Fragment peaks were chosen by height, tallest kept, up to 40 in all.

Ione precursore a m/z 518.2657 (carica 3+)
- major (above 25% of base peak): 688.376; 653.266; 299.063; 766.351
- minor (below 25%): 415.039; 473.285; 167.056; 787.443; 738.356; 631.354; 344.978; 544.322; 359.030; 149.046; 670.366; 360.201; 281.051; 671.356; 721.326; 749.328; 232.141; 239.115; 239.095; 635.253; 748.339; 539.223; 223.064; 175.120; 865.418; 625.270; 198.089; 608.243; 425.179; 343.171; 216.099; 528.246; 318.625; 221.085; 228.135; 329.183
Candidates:
* THGEGGNLVGSALQGR | very high, 99%
Modifications: none
Molecular formula: C63H105N23O23
Matched intensity: 71%
Bonds covered: 12 of 15
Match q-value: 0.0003
Organism: Enterobacter cloacae
Measured neutral mass: 1551.775 Da
Order not shown by the fragments: T1-H2, G3-E4
Peak assignments: 688.376 = y7 | 653.266 = b7 | 766.351 = b8 | 473.285 = y4 | 787.443 = y8 | 738.356 = a8 | 631.354 = y6 | 544.322 = y5 | 670.366 = y7-18 | 360.201 = y3 | 671.356 = y7-17 | 749.328 = b8-17 | 232.141 = y2 | 239.115 = b2 | 635.253 = b7-18 | 748.339 = b8-18 | 539.223 = b6 | 175.120 = y1 | 865.418 = b9 | 625.270 = a7 | 198.089 = internal GSA-18 | 425.179 = b4 | 343.171 = y3-17 | 216.099 = internal GSA | 318.625 = b7-17(2+) | 228.135 = internal NL | 329.183 = internal GSAL

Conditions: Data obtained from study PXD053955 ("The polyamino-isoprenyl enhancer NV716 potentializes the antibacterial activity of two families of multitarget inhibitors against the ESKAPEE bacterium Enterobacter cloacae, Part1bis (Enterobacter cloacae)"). The analysed material came from Enterobacter cloacae. The sample: strain: ATCC 23355; material: cell lysate; extract: streptavidin enrichment of click-labelled proteins. enzyme=trypsin. Instrument = Q Exactive Plus. Fragment m/z values are singly charged equivalents where a charge could be assigned, and as recorded otherwise.